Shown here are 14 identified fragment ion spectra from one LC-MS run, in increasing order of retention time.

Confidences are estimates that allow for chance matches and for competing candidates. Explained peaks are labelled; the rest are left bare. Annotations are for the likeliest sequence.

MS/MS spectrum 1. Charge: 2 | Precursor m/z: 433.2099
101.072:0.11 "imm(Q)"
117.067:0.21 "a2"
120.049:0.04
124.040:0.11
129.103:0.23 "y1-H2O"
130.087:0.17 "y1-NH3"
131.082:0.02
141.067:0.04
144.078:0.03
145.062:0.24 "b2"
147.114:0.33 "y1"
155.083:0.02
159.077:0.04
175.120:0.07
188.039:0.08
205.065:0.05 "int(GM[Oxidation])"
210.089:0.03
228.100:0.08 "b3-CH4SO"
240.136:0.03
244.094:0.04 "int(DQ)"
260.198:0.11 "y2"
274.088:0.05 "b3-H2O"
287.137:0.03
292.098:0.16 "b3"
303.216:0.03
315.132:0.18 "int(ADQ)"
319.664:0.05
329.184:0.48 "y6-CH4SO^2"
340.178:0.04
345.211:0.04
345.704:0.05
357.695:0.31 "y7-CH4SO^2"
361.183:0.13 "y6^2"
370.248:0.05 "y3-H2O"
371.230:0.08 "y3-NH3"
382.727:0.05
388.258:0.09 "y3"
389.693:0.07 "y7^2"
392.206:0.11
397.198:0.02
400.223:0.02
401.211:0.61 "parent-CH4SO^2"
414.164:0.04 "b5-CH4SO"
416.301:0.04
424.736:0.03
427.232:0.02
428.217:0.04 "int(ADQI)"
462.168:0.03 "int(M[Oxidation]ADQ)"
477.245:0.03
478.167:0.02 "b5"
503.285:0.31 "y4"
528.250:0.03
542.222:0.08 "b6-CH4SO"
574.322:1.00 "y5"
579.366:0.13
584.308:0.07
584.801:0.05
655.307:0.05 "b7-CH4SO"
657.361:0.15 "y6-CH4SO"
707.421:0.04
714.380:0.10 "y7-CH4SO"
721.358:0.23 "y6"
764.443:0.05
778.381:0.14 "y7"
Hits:
1) SGM[Oxidation]ADQIK [99%]
Intensity explained: 80% | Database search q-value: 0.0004 | Neutral mass: 864.405 Da | Stretches of unproven order: none

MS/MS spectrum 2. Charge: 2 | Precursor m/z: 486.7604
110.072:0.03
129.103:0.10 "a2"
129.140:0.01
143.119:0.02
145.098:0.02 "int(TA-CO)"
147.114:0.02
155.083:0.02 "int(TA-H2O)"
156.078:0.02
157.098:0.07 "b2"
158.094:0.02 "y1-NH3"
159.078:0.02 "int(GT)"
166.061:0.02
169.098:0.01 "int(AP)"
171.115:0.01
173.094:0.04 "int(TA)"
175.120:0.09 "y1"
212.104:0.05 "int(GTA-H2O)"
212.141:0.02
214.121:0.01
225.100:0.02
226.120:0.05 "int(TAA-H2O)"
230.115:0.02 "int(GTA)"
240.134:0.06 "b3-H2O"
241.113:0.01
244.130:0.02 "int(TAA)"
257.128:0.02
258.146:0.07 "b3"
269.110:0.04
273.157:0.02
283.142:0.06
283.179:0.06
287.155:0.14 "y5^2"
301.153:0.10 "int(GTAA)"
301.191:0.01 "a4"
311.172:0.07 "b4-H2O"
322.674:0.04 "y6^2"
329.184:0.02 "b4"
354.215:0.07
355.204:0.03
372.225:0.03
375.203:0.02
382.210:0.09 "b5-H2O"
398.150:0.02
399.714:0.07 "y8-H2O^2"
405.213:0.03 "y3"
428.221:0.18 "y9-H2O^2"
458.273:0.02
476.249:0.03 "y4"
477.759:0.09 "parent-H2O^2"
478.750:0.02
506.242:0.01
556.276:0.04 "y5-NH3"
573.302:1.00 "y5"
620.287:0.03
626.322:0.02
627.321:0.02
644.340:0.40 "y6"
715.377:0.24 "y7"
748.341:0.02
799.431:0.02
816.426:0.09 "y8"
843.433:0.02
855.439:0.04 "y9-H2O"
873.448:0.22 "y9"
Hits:
1) VGTAAPATER [99%]
Intensity explained: 83% | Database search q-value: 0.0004 | Neutral mass: 971.506 Da | Stretches of unproven order: T8-E9

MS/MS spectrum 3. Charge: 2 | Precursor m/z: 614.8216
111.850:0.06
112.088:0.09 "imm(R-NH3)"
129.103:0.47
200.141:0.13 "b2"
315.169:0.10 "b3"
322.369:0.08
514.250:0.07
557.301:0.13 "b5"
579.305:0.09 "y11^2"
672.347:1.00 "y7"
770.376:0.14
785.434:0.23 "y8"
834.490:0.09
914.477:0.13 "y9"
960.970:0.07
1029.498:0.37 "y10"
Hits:
1) AKDELPQSGAGR [90%]
Intensity explained: 70% | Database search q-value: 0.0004 | Neutral mass: 1227.629 Da | Stretches of unproven order: P6-R12

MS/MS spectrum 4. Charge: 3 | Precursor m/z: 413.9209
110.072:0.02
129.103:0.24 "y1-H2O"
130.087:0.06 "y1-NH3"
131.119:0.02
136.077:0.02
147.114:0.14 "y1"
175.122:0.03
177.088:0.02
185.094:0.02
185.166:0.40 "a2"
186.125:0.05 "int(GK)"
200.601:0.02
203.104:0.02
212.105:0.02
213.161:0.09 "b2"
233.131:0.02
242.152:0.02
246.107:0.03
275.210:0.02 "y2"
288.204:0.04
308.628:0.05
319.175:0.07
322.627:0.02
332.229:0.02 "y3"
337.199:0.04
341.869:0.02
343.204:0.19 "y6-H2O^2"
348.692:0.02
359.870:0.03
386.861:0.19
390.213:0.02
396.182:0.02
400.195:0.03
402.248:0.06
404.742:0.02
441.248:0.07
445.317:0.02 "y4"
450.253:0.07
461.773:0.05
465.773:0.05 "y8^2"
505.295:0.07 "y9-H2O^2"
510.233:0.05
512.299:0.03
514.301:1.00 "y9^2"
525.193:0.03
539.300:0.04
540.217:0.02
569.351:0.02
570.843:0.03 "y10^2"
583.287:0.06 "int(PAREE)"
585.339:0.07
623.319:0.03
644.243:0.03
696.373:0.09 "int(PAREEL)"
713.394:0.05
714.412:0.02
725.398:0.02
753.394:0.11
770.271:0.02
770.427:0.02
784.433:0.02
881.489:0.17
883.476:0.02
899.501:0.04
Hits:
1) VIPAREELGKK [99%]
Intensity explained: 58% | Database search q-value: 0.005 | Neutral mass: 1238.741 Da | Stretches of unproven order: A4-E7

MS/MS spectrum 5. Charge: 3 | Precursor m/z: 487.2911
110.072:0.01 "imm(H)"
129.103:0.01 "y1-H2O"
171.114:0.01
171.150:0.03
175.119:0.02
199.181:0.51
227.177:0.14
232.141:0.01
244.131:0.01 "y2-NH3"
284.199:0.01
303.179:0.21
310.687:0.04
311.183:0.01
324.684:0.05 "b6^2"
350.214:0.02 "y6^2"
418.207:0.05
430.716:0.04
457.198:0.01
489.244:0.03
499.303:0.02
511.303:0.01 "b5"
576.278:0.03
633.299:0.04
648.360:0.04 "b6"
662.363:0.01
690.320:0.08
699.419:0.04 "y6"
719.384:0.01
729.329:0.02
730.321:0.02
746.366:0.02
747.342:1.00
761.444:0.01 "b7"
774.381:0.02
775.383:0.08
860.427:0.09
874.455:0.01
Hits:
1) GTRPVHIPNVKNK [90%]
Intensity explained: 8% | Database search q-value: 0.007 | Neutral mass: 1458.851 Da | Stretches of unproven order: G1-V5, P8-K13

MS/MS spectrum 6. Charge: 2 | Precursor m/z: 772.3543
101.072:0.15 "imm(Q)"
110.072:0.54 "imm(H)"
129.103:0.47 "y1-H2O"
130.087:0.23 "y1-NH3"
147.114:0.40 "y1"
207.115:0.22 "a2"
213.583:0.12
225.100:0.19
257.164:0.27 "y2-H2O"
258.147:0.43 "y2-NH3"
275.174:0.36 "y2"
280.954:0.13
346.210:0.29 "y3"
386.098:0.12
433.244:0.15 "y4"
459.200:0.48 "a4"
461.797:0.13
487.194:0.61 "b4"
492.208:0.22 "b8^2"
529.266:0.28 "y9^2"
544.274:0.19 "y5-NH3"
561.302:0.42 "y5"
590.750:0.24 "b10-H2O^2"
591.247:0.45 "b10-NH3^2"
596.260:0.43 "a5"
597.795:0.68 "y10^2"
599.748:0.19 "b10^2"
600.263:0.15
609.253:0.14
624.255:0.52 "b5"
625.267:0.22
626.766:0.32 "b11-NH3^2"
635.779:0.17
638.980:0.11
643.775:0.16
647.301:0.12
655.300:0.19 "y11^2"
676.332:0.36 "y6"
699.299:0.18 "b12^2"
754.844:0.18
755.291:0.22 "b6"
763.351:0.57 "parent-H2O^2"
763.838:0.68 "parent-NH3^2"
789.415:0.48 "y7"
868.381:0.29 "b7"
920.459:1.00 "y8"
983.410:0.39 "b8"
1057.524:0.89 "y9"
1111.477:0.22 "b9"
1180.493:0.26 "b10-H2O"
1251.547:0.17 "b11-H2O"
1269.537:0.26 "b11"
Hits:
1) AYDHHMLDQSAQK [99%]
Intensity explained: 88% | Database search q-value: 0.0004 | Neutral mass: 1542.694 Da | Stretches of unproven order: A1-Y2

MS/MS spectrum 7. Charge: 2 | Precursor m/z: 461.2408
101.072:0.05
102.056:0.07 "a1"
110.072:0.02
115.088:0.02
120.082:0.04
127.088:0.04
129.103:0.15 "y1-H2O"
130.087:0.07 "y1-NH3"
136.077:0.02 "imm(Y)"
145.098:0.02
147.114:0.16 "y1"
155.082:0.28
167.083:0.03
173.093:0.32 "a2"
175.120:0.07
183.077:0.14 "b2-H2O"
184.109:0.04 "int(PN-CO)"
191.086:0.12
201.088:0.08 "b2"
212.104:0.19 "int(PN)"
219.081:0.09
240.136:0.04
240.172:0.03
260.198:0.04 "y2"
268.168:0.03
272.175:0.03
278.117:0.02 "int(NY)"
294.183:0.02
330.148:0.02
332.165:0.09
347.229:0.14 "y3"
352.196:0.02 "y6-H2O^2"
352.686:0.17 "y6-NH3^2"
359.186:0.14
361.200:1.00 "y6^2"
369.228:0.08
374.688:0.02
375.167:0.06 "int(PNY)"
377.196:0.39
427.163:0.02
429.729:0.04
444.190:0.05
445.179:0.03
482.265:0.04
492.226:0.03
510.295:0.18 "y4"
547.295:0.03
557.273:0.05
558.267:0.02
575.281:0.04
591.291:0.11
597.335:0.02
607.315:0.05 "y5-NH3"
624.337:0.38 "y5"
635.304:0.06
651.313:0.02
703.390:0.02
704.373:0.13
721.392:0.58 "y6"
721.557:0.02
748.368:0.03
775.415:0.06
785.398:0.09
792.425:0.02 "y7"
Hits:
1) EAPNYSLK [99%]
Intensity explained: 60% | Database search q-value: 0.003 | Neutral mass: 920.467 Da | Stretches of unproven order: none

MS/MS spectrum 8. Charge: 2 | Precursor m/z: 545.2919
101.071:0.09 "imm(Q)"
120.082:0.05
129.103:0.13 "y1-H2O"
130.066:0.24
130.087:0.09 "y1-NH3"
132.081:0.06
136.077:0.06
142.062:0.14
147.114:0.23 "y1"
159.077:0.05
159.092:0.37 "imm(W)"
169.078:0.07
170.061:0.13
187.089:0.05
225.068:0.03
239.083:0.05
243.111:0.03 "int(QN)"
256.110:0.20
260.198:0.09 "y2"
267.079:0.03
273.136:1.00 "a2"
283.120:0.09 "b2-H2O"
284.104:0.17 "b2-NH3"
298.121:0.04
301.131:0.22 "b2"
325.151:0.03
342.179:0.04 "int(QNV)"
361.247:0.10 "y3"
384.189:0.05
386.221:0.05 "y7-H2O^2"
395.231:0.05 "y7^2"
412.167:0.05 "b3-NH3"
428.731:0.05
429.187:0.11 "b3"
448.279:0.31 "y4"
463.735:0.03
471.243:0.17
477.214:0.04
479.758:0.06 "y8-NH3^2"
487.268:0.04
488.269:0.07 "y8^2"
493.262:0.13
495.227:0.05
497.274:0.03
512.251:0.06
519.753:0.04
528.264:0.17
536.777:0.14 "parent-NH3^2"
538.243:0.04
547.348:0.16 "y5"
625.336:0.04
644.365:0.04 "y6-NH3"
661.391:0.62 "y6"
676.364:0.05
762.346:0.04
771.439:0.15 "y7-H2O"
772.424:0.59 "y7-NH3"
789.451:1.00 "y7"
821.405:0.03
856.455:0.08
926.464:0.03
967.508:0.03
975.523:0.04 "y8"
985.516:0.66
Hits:
1) NWQNVSTIK [99%]
Intensity explained: 66% | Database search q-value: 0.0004 | Neutral mass: 1088.569 Da | Stretches of unproven order: none

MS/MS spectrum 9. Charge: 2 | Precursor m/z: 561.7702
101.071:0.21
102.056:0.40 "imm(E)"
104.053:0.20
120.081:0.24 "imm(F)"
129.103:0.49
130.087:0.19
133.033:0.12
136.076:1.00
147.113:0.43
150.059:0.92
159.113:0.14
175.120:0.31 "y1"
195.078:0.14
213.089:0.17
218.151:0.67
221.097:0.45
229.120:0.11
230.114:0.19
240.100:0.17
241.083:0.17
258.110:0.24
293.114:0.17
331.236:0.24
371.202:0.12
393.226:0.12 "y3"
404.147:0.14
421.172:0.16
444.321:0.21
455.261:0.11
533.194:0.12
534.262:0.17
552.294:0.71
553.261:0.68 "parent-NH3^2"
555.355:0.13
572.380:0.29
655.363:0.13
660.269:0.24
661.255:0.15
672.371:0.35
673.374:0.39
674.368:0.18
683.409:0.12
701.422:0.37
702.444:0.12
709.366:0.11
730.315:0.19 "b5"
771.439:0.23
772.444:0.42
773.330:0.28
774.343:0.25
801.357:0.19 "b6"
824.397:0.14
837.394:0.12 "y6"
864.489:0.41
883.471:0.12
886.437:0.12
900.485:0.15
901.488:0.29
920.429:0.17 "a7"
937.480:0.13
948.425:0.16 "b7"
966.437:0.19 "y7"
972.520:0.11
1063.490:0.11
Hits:
1) REWEEAFR [90%]
Intensity explained: 17% | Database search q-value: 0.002 | Neutral mass: 1121.526 Da | Stretches of unproven order: W3-E5

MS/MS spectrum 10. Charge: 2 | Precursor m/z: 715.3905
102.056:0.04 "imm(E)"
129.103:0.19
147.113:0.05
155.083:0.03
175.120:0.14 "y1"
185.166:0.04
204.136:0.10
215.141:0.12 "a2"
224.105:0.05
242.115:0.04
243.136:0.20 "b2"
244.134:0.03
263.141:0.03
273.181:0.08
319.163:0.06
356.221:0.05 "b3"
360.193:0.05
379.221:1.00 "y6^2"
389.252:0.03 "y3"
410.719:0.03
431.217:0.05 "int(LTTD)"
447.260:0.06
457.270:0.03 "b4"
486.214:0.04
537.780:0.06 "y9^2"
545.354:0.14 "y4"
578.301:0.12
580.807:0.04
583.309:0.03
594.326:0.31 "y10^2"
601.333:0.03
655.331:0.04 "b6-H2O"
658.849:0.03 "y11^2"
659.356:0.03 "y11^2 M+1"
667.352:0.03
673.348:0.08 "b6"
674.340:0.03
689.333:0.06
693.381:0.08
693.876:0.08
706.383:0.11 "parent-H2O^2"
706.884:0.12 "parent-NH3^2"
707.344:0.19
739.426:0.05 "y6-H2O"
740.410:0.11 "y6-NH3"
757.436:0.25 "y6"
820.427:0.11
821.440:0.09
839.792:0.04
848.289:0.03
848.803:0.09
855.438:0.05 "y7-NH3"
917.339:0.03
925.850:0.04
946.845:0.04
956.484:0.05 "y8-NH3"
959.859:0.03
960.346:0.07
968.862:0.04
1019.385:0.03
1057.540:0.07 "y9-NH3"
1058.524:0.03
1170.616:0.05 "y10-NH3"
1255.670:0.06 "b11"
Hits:
1) IELTTDPDRLTR [99%]
Intensity explained: 60% | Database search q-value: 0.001 | Neutral mass: 1428.766 Da | Stretches of unproven order: T5-D6, P7-D8, L10-T11

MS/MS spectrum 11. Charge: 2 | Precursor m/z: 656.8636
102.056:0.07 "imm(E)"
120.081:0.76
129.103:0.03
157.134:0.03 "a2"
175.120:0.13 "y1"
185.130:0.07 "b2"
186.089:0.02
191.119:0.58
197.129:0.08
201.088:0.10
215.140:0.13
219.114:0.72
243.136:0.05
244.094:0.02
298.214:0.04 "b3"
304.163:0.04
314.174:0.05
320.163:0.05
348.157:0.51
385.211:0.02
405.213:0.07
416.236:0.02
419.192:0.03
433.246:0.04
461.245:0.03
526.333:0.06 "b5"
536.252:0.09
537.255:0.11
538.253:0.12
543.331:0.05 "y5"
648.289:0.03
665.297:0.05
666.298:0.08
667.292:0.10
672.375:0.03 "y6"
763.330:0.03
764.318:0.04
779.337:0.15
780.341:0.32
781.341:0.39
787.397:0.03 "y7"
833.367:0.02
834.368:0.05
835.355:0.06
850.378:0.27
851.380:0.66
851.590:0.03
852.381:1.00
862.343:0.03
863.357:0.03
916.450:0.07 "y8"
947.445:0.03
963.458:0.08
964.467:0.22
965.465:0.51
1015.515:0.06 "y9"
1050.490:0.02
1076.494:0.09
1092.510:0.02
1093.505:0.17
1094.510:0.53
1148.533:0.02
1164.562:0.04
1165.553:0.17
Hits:
1) IAIVEDEPGITR [90%]
Intensity explained: 7% | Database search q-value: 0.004 | Neutral mass: 1311.713 Da | Stretches of unproven order: I1-A2, P8-T11
Looks chimeric with: FAEIANEMTER, 2+, precursor 655.81. Ions: b2 219.114, y2 304.163, b3 348.157, y3 405.213, b4 461.245, y4 536.252, y5 665.297, y6 779.337, y7 850.378, y9 1092.510

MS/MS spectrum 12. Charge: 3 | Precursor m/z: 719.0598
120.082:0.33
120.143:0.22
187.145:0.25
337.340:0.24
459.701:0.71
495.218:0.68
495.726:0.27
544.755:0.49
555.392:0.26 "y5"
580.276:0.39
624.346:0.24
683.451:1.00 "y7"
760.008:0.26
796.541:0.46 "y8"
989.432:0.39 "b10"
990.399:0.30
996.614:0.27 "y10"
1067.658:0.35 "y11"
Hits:
1) M[Oxidation]VTSPDEAAAVAAEIGAPVVIK [90%]
Intensity explained: 38% | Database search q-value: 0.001 | Neutral mass: 2154.158 Da | Stretches of unproven order: M1-A10, A13-E14, G16-A17, P18-K22

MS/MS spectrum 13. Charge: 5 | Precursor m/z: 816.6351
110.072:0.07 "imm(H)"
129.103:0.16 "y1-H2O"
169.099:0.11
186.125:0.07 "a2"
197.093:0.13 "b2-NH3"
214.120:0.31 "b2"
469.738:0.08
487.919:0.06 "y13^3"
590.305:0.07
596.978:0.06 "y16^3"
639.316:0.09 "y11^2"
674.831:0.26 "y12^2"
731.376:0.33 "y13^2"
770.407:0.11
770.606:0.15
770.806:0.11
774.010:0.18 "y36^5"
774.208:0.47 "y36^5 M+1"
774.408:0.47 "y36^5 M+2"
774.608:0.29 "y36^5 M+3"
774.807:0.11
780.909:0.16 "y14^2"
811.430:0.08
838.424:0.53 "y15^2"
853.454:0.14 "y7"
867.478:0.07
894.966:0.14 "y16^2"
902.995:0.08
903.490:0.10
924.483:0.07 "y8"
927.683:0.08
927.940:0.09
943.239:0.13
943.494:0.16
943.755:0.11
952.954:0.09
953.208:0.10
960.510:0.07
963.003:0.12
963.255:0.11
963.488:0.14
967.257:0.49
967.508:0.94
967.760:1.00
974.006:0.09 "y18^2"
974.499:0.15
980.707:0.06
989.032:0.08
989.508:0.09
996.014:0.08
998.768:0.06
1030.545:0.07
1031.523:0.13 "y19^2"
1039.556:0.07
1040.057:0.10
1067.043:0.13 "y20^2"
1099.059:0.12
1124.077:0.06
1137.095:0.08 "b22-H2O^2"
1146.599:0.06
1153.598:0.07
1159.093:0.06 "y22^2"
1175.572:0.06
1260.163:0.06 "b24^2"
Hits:
1) VNPPLRTEEDVAALKEALADGTIDVIATDHAPHTLEEK [90%]
Intensity explained: 44% | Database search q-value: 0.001 | Neutral mass: 4078.139 Da | Stretches of unproven order: V1-N2, P3-E16, A17-L18, G21-T22, T28-H30, P32-K38

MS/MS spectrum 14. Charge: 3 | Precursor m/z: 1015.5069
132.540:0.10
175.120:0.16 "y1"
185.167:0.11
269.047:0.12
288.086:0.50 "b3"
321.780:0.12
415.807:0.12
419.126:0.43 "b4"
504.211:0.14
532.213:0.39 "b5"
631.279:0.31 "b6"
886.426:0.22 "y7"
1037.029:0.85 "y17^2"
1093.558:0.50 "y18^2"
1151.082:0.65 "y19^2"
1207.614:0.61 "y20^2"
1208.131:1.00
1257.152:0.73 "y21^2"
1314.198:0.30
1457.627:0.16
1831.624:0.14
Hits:
1) DGDMIVIDIPNYRLDVELSPEEIQDR [90%]
Intensity explained: 70% | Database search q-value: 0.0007 | Neutral mass: 3043.499 Da | Stretches of unproven order: D1-D3, P10-S19, P20-D25

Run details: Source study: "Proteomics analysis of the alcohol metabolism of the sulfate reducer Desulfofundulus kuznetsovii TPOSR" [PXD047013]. The analysed material came from Desulfofundulus sp. TPOSR. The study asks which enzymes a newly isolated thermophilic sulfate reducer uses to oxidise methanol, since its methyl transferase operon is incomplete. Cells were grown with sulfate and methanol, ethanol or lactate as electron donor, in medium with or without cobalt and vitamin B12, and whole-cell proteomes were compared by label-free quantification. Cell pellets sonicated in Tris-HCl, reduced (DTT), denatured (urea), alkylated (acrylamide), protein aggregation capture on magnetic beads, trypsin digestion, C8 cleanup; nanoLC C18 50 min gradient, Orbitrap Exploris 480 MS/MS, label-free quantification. Enzymatic digestion was performed using trypsin. Fragmentation was carried out by HCD, with Orbitrap Exploris 480 as the instrument.